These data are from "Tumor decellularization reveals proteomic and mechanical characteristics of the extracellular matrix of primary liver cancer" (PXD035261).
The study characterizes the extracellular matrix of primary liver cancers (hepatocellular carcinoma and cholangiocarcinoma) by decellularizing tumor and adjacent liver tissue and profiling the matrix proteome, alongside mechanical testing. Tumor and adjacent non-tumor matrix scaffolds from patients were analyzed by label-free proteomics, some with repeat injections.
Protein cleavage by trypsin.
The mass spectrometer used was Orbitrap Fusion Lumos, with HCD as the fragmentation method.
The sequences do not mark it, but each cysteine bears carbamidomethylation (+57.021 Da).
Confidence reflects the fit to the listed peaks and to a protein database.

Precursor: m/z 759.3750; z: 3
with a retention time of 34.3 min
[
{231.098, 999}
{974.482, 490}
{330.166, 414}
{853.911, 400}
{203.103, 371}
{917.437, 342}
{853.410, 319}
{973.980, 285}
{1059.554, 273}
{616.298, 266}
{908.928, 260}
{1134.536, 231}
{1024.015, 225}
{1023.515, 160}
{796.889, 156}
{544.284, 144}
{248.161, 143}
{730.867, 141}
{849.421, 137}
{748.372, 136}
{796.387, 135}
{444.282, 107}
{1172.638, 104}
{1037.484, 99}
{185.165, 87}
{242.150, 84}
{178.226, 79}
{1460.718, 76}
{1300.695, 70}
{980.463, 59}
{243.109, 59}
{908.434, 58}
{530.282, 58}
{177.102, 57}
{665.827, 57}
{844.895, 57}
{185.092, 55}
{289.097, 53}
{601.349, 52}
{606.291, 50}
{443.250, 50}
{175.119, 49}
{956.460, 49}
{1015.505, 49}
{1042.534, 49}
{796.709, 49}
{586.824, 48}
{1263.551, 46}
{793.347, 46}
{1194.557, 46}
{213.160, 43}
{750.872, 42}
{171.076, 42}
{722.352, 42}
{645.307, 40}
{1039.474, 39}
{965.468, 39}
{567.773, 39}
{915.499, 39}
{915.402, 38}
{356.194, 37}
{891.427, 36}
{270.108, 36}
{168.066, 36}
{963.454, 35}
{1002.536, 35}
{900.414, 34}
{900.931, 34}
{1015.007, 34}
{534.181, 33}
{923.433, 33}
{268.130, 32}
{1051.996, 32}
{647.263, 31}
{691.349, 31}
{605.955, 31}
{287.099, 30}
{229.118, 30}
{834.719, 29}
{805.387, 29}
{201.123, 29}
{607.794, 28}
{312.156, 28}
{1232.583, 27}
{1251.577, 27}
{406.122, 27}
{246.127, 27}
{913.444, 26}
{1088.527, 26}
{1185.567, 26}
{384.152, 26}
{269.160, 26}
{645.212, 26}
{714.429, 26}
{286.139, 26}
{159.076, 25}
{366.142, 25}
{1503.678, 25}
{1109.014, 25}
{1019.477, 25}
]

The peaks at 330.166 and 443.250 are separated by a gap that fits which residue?
A residue mass of 113.084, that of leucine or isoleucine (L/I), matches the observed gap of 113.084.

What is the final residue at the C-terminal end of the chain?
K (lysine).

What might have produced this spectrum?
TEVLQNMCQIGSSNRNPVTK
Estimated confidence: almost certain
Alternatives: none close

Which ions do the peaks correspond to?
185.165: int VL-CO, 201.123: int VT, 203.103: a2+, 213.160: int VL, 229.118: int EV, 231.098: b2+, 242.150: int LQ, 243.109: int QN, 248.161: y2+, 289.097: int CQ, 312.156: b3-H2O+, 330.166: b3+, 356.194: int LQN, 406.122: int NMC, 443.250: b4+, 444.282: y4+, 530.282: y10++, 534.181: int QNMC, 586.824: y11++, 714.429: y6+, 722.352: y13-NH3++, 730.867: y13++, 796.387: y14++, 796.889: y14++ M+1, 844.895: y15-NH3++, 853.410: y15++, 853.911: y15++ M+1, 908.434: y16-H2O++, 908.928: y16-NH3++, 915.499: y8+, 917.437: y16++, 965.468: y17-NH3++, 973.980: y17++, 974.482: y17++ M+1, 1002.536: y9+, 1015.007: y18-NH3++, 1015.505: y18-NH3++ M+1, 1023.515: y18++, 1024.015: y18++ M+1, 1042.534: y10-NH3+, 1059.554: y10+, 1172.638: y11+, 1300.695: y12+, 1460.718: y13+

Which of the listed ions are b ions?
b2, b3 and b4.

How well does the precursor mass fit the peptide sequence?
Since the calculated m/z is 759.3756, the error works out to -0.8 ppm.